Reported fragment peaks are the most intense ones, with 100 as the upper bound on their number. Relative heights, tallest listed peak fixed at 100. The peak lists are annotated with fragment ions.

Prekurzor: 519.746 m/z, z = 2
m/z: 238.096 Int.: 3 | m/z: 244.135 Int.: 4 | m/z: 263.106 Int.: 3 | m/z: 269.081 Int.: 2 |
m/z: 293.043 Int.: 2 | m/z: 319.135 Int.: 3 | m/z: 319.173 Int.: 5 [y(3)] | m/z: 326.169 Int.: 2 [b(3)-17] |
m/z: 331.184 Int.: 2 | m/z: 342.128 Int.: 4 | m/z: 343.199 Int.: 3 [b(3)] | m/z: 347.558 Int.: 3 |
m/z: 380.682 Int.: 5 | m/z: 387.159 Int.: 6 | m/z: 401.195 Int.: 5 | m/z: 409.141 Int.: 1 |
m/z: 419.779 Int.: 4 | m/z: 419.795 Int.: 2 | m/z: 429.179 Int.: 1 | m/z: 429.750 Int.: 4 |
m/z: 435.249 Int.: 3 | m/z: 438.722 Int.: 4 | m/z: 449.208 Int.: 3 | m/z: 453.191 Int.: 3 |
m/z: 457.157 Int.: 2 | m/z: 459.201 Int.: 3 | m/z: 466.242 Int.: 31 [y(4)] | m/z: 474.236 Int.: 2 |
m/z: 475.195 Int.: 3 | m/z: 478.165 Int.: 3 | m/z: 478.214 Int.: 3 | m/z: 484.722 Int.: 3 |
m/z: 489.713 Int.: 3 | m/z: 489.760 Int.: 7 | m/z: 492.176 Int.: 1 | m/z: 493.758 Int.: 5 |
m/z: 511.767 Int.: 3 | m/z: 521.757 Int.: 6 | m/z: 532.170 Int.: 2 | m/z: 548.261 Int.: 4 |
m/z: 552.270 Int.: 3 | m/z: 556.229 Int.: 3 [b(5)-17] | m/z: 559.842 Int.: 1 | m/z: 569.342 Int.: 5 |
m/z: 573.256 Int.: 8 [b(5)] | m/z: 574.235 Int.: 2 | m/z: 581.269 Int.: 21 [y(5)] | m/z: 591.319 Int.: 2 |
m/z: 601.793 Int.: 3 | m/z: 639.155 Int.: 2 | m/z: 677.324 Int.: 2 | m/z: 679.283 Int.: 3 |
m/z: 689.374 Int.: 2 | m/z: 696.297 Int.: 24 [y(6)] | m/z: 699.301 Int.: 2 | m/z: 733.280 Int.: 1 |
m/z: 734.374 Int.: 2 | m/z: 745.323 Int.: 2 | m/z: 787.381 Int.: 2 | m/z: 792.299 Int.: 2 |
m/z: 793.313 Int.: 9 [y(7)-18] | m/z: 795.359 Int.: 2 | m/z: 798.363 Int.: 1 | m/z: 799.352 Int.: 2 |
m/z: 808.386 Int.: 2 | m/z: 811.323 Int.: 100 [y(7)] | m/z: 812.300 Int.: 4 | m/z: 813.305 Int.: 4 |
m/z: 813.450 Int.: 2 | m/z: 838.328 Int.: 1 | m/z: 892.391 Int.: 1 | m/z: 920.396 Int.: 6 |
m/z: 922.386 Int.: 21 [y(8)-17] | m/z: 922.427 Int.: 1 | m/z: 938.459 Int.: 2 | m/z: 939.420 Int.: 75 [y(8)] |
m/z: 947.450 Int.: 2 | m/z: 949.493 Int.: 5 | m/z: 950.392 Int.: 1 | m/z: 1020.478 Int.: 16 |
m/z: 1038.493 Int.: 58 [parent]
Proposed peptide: VKDDDFGSR
P(correct): 99%
Mods: none
Share of listed intensity explained: 63%
From protein: Hypothetical ATP-dependent protease La (BruAb2_0340, Q579B3)
Residues: 224-232

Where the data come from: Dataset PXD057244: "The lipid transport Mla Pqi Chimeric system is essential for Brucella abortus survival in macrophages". The biological material was derived from Brucella abortus. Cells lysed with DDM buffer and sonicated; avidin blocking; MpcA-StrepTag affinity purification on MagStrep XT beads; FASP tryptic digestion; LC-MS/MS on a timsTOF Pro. The sample: material: cell lysate; extract: Strep-tag affinity pull-down of MpcA (MagStrep XT beads). Proteolysis was carried out with trypsin. Instrument: timsTOF Pro.